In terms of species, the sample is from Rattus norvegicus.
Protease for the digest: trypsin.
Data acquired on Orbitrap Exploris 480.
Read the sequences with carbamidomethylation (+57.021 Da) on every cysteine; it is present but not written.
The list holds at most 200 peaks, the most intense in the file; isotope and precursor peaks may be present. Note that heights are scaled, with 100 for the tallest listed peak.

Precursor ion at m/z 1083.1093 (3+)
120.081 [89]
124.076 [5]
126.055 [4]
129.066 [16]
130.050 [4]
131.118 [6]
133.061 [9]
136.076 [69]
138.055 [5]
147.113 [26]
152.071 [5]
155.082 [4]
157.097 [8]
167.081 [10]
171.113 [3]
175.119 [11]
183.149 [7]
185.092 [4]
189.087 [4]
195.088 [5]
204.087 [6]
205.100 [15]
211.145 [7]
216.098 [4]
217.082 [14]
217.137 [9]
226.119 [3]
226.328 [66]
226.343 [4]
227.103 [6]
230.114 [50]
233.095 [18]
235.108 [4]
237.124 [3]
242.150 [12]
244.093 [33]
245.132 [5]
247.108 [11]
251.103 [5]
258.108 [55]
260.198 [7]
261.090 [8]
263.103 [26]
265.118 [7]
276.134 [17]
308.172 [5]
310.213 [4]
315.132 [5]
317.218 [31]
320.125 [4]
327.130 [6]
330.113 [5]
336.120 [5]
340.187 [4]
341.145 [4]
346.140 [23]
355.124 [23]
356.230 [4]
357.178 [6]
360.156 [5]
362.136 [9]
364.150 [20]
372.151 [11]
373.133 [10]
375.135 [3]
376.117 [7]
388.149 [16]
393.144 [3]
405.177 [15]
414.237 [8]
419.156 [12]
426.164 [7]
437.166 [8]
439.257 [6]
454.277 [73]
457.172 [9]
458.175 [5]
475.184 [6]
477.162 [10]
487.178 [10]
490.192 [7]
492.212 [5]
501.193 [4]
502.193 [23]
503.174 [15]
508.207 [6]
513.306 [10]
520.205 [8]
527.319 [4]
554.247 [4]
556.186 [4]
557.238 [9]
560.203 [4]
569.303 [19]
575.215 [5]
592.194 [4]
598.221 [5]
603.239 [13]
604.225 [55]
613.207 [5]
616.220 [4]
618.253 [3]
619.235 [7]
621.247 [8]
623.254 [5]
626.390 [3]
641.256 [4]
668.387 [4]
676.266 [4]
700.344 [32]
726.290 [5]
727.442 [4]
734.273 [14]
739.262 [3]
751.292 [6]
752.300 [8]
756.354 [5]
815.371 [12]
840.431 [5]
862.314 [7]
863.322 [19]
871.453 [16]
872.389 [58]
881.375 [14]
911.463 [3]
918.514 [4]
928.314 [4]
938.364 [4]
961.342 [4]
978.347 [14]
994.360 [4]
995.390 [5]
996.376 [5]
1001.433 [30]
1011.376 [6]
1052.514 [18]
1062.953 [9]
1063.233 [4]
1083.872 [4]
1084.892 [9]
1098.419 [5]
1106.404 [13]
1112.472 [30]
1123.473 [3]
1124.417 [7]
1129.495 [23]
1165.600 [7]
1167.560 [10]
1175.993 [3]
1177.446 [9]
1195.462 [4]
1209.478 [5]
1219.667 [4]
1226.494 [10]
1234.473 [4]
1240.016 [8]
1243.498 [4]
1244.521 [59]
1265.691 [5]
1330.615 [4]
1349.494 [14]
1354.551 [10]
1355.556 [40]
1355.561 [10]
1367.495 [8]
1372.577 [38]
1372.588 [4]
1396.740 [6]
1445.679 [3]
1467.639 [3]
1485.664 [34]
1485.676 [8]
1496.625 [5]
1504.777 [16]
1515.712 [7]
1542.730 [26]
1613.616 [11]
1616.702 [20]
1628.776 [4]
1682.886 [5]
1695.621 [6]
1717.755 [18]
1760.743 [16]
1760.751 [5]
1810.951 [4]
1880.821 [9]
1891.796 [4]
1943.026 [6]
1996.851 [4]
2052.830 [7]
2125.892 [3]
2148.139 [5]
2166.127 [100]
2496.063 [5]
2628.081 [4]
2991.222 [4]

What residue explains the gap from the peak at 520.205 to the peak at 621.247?
A gap of 101.042 fits threonine (T), residue mass 101.048.

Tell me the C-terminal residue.
K = lysine.

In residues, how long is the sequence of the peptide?
Number of residues: 28.

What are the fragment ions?
y1 147.113, y2 260.198, y3 317.218, y4 454.277, y5 569.303, y6 700.344, y7 815.371, y8 872.389, y9 1001.433, y10 1129.495, y11 1244.521, y12 1372.577, y13 1485.664, y14 1616.702, y15 1717.755, y16 1880.821, b2 258.108, b3 405.177, b4 520.205, b5 621.247, b9 1124.417, b10 1195.462, b12 1367.495, y9-H2O^2 492.212, y10-NH3 1112.472, y12-NH3 1355.556, b3-NH3 388.149, b4-H2O 502.193, b4-NH3 503.174, b5-H2O 603.239, b5-NH3 604.225, b7-H2O 863.322, b8-H2O 978.347, b9-H2O 1106.404, b10-H2O 1177.446, b11-H2O 1234.473, b12-H2O 1349.494, b14-H2O 1613.616, a2 230.114, internal AG 129.066, internal GL 171.113, internal DT-CO 189.087, internal HG 195.088, internal TM-CO 205.100, internal DQ-CO 216.098, internal DT 217.082, internal ML-CO 217.137, internal TM 233.095, internal FD-CO 235.108, internal YT-CO 237.124, internal LQ 242.150, internal DQ 244.093, internal ML 245.132, internal YT-H2O 247.108, internal ME 261.090, internal FD 263.103, internal YT 265.118, internal HGL 308.172, internal DQA 315.132, internal GDY 336.120, internal FDT-H2O 346.140, internal EDQ-H2O 355.124, internal LQD 357.178, internal TME 362.136, internal FDT 364.150, internal QDQ 372.151, internal EDQ 373.133, internal MED 376.117, internal GDYT 437.166, internal DTME 477.162, internal QDQE 501.193, F immonium 120.081, Y immonium 136.076

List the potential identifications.
QEFDTMEDQAGDYTMLQDQEGDMDHGLK - 99%

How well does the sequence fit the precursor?
The deviation from the calculated m/z of 1083.1094 is -0.1 ppm.

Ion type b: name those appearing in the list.
b2, b3, b4, b5, b9, b10 and b12.

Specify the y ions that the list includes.
y1, y2, y3, y4, y5, y6, y7, y8, y9, y10, y11, y12, y13, y14, y15 and y16.

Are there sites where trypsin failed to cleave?
Missed cleavages: none.